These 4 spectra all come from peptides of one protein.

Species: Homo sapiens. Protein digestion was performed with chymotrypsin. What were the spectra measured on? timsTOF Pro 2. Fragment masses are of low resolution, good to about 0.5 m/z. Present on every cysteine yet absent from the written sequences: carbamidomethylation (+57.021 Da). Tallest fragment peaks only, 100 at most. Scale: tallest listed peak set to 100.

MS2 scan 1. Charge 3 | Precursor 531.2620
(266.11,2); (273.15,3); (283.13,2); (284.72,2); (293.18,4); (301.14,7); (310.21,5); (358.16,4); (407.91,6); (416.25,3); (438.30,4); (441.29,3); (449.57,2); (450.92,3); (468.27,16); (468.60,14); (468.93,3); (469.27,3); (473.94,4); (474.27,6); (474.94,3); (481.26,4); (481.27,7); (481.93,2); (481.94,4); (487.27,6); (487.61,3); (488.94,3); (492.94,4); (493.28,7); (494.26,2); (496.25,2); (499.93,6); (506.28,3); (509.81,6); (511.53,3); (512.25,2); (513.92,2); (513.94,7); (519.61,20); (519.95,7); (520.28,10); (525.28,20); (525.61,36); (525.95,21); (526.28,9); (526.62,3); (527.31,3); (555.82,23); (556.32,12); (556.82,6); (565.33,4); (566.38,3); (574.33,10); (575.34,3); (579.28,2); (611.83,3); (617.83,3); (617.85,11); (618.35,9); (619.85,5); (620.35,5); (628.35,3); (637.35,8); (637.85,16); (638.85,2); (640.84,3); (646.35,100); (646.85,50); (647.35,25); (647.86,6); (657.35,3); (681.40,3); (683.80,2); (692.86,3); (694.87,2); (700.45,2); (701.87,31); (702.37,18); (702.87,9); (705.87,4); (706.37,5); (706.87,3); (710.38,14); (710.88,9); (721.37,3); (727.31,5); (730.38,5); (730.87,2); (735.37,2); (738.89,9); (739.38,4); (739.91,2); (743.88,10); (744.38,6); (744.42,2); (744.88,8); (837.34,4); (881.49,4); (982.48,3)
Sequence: DGQGSEHTVDKKKY, almost certain, 99%
Peak identities: 310.21 -> y_2 +KY, 438.30 -> y_3 +K, 681.40 -> y_5 +DK, 881.49 -> y_7 +TV, 617.85 -> y_10++ +SEH, 646.35 -> y_11++ +G, 710.38 -> y_12++ +Q, 738.89 -> y_13++ +G, 301.14 -> b_3 +DGQ, 358.16 -> b_4 +G, 637.35 -> y_11-H2O++, 556.32 -> b_6-H2O, 574.33 -> y_9++ or b_6, 525.61 -> parent-H2O+++

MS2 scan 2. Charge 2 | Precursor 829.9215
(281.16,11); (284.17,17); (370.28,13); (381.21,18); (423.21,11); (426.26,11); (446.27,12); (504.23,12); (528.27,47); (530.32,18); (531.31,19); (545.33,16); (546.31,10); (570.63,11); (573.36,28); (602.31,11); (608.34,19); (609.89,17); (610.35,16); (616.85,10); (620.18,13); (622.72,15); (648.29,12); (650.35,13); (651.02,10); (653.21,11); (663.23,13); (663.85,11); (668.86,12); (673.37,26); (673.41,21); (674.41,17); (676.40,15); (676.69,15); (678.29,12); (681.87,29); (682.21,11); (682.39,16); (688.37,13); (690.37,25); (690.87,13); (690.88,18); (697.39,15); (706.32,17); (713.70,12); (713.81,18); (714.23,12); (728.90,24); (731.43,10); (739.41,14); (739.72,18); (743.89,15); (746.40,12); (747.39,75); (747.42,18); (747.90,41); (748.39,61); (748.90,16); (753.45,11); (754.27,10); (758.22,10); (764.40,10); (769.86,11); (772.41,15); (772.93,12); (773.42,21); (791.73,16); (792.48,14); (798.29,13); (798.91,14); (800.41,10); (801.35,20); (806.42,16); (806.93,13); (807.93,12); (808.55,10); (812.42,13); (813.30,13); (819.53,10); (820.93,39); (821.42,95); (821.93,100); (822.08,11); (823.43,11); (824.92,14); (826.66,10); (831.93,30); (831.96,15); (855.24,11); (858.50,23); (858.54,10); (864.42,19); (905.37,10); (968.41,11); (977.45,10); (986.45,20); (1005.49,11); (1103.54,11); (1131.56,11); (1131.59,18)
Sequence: DSIKTKGKSADFTNF, almost certain, 99%
Peak identities: 381.21 -> y_3 +TNF, 528.27 -> y_4 +F, 714.23 -> y_6 +AD, 801.35 -> y_7 +S, 986.45 -> y_9 +GK, 545.33 -> b_5, 673.37 -> b_6 +K, 858.50 -> b_8 +GK, 1131.59 -> b_11 +SAD, 747.39 -> b_14++ +FTN, 968.41 -> y_9-H2O, 426.26 -> b_4-H2O, 820.93 -> parent-H2O++

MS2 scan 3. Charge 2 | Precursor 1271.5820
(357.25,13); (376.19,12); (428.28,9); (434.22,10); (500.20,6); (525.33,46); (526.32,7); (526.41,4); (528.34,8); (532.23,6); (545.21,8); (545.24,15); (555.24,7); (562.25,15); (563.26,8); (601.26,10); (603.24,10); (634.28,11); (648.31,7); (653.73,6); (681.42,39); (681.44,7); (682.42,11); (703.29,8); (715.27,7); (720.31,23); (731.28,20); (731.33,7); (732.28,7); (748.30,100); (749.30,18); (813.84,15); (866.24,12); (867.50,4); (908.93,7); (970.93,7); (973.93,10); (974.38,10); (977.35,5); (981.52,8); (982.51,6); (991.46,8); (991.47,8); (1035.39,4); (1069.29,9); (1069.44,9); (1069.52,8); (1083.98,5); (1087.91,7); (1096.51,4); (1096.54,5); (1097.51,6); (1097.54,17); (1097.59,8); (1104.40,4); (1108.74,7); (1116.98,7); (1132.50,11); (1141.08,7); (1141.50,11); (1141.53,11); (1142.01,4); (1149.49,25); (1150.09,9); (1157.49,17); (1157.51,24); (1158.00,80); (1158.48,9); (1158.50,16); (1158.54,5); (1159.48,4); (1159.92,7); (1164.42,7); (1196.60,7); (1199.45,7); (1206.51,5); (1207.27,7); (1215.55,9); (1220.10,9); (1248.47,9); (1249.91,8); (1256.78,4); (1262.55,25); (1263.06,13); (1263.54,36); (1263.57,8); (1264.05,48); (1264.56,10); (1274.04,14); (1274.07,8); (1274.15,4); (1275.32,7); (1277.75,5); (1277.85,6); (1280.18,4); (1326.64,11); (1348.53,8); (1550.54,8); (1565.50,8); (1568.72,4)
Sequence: NFNGEGEPEELMVDNWRPAQPL, almost certain, 99%
Peak identities: 357.25 -> y_3 +QPL, 428.28 -> y_4 +A, 525.33 -> y_5 +P, 681.42 -> y_6 +R, 867.50 -> y_7 +W, 981.52 -> y_8 +N, 1096.54 -> y_9 +D, 1326.64 -> y_11 +MV, 1568.72 -> y_13 +EL, 1083.98 -> y_19++, 1141.53 -> y_20++ +N, 376.19 -> b_3 +NFN, 562.25 -> b_5 +GE, 748.30 -> b_7 +GE, 974.38 -> b_9 +PE, 1158.00 -> b_20++, 545.24 -> b_5-NH3, 601.26 -> b_6-H2O, 731.28 -> b_7-NH3, 1199.45 -> b_11-NH3, 720.31 -> a_7, 1262.55 -> parent-H2O++, 1263.54 -> parent-NH3++, 526.32 -> y_5 M+1, 749.30 -> b_7 M+1, 982.51 -> y_8 M+1

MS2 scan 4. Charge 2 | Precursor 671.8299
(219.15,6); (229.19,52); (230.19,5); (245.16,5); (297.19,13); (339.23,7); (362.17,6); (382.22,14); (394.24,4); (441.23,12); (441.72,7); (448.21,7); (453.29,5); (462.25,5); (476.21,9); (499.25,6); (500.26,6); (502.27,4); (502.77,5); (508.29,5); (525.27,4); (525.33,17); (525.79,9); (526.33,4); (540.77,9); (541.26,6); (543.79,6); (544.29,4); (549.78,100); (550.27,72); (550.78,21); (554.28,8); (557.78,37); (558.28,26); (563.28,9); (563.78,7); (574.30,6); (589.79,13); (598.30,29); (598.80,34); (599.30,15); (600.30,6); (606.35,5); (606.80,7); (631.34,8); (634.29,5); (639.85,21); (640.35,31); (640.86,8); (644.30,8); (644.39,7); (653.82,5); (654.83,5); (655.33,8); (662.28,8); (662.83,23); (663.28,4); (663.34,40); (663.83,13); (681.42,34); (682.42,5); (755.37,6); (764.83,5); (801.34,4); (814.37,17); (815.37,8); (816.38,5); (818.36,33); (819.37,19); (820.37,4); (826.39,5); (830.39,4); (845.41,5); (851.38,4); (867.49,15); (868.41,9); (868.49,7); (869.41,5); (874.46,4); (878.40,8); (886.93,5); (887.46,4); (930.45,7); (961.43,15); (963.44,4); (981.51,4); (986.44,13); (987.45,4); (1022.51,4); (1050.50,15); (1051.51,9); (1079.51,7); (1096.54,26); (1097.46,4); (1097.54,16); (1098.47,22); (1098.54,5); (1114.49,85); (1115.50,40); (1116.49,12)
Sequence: M[Oxidation]VDNWRPAQPL, almost certain, 99%
Peak identities: 229.19 -> y_2 +PL, 525.33 -> y_5 +PAQ, 681.42 -> y_6 +R, 867.49 -> y_7 +W, 981.51 -> y_8 +N, 598.80 -> y_10++ +VD, 362.17 -> b_3 +M[Oxidation]VD, 476.21 -> b_4 +N, 662.28 -> b_5 +W, 818.36 -> b_6 +R, 986.44 -> b_8 +PA, 1114.49 -> b_9 +Q, 557.78 -> b_9++, 339.23 -> y_3-H2O, 508.29 -> y_5-NH3, 1079.51 -> y_9-NH3, 644.30 -> b_5-H2O, 801.34 -> b_6-NH3, 219.15 -> a_2, 448.21 -> a_4, 634.29 -> a_5, 887.46 -> a_7, 1096.54 -> y_9 or b_9-H2O, 662.83 -> parent-H2O++, 682.42 -> y_6 M+1, 819.37 -> b_6 M+1, 868.41 -> y_7 M+1, 987.45 -> b_8 M+1, 1115.50 -> b_9 M+1

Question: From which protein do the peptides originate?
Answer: Carbonic anhydrase 2 (CA2, P00918).

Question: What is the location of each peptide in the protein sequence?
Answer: DGQGSEHTVDKKKY (101-114), DSIKTKGKSADFTNF (164-178), NFNGEGEPEELMVDNWRPAQPL (229-250), MVDNWRPAQPL (240-250).

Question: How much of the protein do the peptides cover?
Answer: Covered: 51 of 260 residues = 20%.